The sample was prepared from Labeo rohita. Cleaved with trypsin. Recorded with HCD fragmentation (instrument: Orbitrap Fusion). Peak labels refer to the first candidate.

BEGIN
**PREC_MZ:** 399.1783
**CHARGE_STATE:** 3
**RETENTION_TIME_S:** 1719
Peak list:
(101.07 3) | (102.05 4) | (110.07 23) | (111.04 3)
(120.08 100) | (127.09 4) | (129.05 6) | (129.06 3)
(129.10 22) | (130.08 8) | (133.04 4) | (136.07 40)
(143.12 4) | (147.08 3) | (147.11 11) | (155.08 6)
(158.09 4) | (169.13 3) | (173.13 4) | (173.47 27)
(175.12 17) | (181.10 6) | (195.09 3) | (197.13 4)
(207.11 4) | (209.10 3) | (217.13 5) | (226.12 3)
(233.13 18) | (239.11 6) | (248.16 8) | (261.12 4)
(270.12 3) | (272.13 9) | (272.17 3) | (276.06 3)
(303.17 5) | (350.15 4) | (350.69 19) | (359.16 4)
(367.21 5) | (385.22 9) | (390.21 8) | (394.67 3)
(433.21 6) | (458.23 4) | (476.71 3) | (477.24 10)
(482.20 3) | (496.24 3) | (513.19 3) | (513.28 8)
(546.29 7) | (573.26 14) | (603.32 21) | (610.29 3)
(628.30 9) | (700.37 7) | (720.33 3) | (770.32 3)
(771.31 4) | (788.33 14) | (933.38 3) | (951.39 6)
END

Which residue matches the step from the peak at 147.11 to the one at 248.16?
The gap equals 101.05 and corresponds to threonine (T), which has a residue mass of 101.05.

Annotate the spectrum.
147.11 y1 +K
248.16 y2 +T
385.22 y3 +H
513.28 y5 +GA
628.30 y6 +D
788.33 y7 +C[+57.0215]
394.67 y7 2+
951.39 y8 +Y
350.15 y9 3+ +P
129.10 y1-H2O
130.08 y1-NH3
367.21 y3-H2O
496.24 y5-NH3
610.29 y6-H2O
770.32 y7-H2O
771.31 y7-NH3
933.38 y8-H2O
217.13 a2
101.07 internal GA-CO
129.06 internal GA
209.10 internal AH
233.13 internal PY-CO
239.11 internal HT
261.12 internal PY
276.06 internal C[+57.0215]D
110.07 imm(H)
120.08 imm(F)
133.04 imm(C(cam))
136.07 imm(Y)

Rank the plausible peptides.
FPYC[+57.0215]DGAHTK
Reliability: 99%